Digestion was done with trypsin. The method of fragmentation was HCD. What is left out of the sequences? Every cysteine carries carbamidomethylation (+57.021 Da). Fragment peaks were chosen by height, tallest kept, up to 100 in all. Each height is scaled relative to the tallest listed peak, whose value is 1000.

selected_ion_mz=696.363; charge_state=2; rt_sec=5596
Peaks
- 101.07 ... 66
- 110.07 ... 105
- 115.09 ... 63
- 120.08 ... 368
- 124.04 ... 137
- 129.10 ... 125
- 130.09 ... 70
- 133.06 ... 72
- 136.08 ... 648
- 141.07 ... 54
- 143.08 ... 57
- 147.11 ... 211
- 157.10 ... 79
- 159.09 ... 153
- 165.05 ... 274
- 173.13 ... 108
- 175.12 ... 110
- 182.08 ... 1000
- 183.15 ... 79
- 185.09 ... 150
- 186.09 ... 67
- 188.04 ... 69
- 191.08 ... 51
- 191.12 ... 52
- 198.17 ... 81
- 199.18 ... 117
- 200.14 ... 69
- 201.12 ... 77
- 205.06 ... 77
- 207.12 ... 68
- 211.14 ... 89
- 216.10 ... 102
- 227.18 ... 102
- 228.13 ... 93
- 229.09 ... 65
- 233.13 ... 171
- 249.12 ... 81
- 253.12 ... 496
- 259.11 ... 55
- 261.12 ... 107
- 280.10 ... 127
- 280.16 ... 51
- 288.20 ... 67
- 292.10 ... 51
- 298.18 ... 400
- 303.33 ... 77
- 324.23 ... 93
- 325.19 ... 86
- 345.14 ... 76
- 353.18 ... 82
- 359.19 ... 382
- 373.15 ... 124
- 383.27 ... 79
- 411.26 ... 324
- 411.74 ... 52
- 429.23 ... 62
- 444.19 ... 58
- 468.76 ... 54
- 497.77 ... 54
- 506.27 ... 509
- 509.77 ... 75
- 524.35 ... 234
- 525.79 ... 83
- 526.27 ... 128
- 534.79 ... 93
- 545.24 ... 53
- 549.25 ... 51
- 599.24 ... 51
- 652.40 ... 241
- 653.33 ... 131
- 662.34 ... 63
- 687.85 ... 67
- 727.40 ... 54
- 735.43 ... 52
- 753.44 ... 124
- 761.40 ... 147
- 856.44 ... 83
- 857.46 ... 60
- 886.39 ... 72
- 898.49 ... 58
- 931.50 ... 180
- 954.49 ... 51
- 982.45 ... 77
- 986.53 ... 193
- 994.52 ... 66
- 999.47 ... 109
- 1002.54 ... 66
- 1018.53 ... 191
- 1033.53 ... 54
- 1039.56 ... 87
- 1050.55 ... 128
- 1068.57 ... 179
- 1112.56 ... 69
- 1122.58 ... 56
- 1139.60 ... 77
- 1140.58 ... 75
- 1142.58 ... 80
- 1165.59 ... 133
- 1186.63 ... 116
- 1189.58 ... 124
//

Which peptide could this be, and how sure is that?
{"SPIILQTSNGGAAY": "high"}

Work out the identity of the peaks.
182.08 -> y(1) | 253.12 -> y(2) | 185.09 -> b(2) | 298.18 -> b(3) | 411.26 -> b(4) | 524.35 -> b(5) | 652.40 -> b(6) | 753.44 -> b(7) | 1068.57 -> b(11) | 1139.60 -> b(12) | 280.16 -> b(3)-H2O | 735.43 -> b(7)-H2O | 994.52 -> b(10)-NH3 | 1050.55 -> b(11)-H2O | 1122.58 -> b(12)-NH3 | 157.10 -> a(2) | 383.27 -> a(4) | 687.85 -> prec-NH3++ | 186.09 -> internal GGA | 229.09 -> internal NGG | 259.11 -> internal SNG | 324.23 -> internal PII | 101.07 -> Imm-Q | 136.08 -> Imm-Y

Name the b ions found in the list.
b2, b3, b4, b5, b6, b7, b11 and b12.

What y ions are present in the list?
y1 and y2.

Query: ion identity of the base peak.
m/z 182.08 corresponds to y(1), i.e. the last residue (Y), charge 1+.

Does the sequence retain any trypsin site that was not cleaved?
None present.